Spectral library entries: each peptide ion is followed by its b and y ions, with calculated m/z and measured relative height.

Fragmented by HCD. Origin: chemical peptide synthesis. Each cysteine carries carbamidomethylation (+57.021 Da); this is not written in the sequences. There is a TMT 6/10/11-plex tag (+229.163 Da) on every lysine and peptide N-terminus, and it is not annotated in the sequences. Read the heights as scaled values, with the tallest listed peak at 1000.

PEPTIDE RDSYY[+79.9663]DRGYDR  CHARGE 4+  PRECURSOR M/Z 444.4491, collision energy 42
175.119 -> I=1000 "y1"
193.639 -> I=180 "b1^2"
227.108 -> I=40 "y3^2"
251.153 -> I=370 "b2^2"
290.146 -> I=280 "y2"
294.669 -> I=190 "b3^2"
333.670 -> I=460 "y5^2"
376.200 -> I=200 "b4^2"
386.271 -> I=40 "b1"
391.183 -> I=120 "y6^2"
422.522 -> I=70 "b7^3"
453.209 -> I=160 "y3"
497.715 -> I=110 "b5^2"
501.298 -> I=40 "b2"
510.231 -> I=470 "y4"
512.698 -> I=260 "y7^2"
534.226 -> I=40 "b10^3"
555.229 -> I=170 "b6^2"
637.746 -> I=80 "y9^2"

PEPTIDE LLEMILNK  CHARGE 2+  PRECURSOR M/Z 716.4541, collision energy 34
343.254 -> I=1000 "b1"
376.276 -> I=400 "y1"
456.338 -> I=580 "b2"
490.319 -> I=600 "y2"
585.381 -> I=870 "b3"
603.403 -> I=780 "y3"
829.505 -> I=640 "b5"
847.527 -> I=530 "y5"
942.590 -> I=290 "b6"
976.570 -> I=390 "y6"
1056.632 -> I=130 "b7"
1089.654 -> I=520 "y7"

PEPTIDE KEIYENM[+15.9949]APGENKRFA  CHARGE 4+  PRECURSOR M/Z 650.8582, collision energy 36
237.123 -> I=37 "y2"
294.218 -> I=148 "b1^2"
358.739 -> I=1000 "b2^2"
375.745 -> I=37 "y4^2"
415.281 -> I=593 "b3^2"
432.766 -> I=333 "y5^2"
496.813 -> I=370 "b4^2"
561.334 -> I=629 "b5^2"
574.325 -> I=629 "y8^2"
609.843 -> I=370 "y9^2"
618.355 -> I=852 "b6^2"
683.361 -> I=37 "y10^2"
691.873 -> I=222 "b7^2"
727.392 -> I=111 "b8^2"
740.382 -> I=74 "y11^2"
788.770 -> I=111 "b14^3"
804.429 -> I=37 "b10^2"
886.435 -> I=37 "y13^2"
1147.642 -> I=111 "y8"

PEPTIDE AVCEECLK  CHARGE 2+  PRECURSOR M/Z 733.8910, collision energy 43
301.207 -> I=1000 "b1"
376.276 -> I=450 "y1"
400.276 -> I=370 "b2"
489.360 -> I=180 "y2"
560.306 -> I=210 "b3"
649.390 -> I=180 "y3"
689.349 -> I=200 "b4"
778.433 -> I=100 "y4"
818.392 -> I=170 "b5"
907.476 -> I=50 "y5"
978.422 -> I=110 "b6"
1067.506 -> I=80 "y6"
1091.506 -> I=30 "b7"
1166.575 -> I=40 "y7"

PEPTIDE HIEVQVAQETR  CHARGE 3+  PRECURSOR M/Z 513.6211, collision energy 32
175.119 -> I=80 "y1"
184.118 -> I=20 "b1^2"
240.660 -> I=60 "b2^2"
267.138 -> I=20 "y4^2"
276.167 -> I=230 "y2"
302.656 -> I=30 "y5^2"
305.182 -> I=700 "b3^2"
354.716 -> I=340 "b4^2"
367.229 -> I=460 "b1"
405.209 -> I=120 "y3"
418.745 -> I=560 "b5^2"
468.279 -> I=70 "b6^2"
480.313 -> I=240 "b2"
503.798 -> I=10 "b7^2"
533.268 -> I=360 "y4"
604.305 -> I=1000 "y5"
609.356 -> I=830 "b3"
703.373 -> I=730 "y6"
708.424 -> I=480 "b4"
831.432 -> I=310 "y7"
836.483 -> I=260 "b5"
930.500 -> I=90 "y8"
935.551 -> I=30 "b6"
1006.588 -> I=10 "b7"
1059.543 -> I=10 "y9"

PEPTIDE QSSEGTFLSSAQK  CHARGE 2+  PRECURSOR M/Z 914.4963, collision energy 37
358.229 -> I=1000 "b1"
376.276 -> I=1000 "y1"
445.261 -> I=440 "b2"
504.334 -> I=560 "y2"
532.293 -> I=360 "b3"
575.371 -> I=460 "y3"
661.335 -> I=600 "b4"
662.403 -> I=530 "y4"
718.357 -> I=360 "b5"
749.435 -> I=840 "y5"
819.405 -> I=620 "b6"
862.520 -> I=410 "y6"
966.473 -> I=660 "b7"
1009.588 -> I=320 "y7"
1079.557 -> I=480 "b8"
1110.636 -> I=100 "y8"
1166.589 -> I=250 "b9"
1167.657 -> I=390 "y9"
1253.621 -> I=160 "b10"
1296.700 -> I=190 "y10"
1324.658 -> I=130 "b11"
1383.732 -> I=150 "y11"
1452.717 -> I=200 "b12"
1470.764 -> I=370 "y12"